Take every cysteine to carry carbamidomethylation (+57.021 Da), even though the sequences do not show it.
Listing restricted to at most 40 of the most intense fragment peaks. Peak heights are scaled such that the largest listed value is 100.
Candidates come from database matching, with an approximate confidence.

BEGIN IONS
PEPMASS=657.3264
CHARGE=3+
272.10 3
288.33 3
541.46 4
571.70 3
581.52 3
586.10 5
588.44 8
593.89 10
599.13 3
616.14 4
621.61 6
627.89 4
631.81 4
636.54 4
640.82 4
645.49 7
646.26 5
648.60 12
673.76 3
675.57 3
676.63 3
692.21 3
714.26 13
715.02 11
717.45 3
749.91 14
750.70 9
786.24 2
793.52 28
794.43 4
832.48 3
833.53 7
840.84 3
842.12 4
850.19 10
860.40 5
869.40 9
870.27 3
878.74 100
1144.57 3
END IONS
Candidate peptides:
  TIGLSAFQPADATSANDLR, carrying a sodium ion in place of a proton (+21.982 Da) at an undetermined site (fairly high)
Protein match: Uncharacterized protein (M408DRAFT_308414, A0A0C2WQJ8) | Observed mass: 1968.957 Da
Peak assignments: 272.10 is b3; 288.33 is y2; 588.44 is y5; 631.81 is y12-18^2; 640.82 is y12^2; 648.60 is b13^2; 714.26 is y13^2; 749.91 is y14^2; 793.52 is y15^2; 842.12 is b17^2; 850.19 is y16^2; 869.40 is y17-18^2; 878.74 is y17^2

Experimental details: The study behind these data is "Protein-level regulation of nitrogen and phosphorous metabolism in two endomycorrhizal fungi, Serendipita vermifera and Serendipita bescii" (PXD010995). Organism(s): Serendipita vermifera MAFF 305830. Conditions of this sample: method: 2D LC-MS/MS, LTQ Orbitrap. Digested with trypsin. The fragment scans are low resolution (about ±0.5 m/z).